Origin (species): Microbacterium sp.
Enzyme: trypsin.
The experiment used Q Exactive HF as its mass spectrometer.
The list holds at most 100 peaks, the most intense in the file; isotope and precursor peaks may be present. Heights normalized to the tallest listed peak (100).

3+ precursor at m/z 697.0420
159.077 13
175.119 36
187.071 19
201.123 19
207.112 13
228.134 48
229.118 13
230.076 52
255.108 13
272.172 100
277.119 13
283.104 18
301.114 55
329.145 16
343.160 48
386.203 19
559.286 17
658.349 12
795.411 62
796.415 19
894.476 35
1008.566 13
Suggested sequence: ADGGILNDVNLLVHVSAEPR
Certainty: 90%
Modifications: none; Calculated mass: 2088.0964 Da; Precursor error: +3.7 ppm; Matched intensity: 84%; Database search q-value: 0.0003
Annotation:
a2	159.077
y1	175.119
b2	187.071
int LN	228.134
int ND	230.076
y2	272.172
b4-H2O	283.104
b4	301.114
int NDV	329.145
int LND	343.160
y5	559.286
y6	658.349
y7	795.411
y7 iso1	796.415
y8	894.476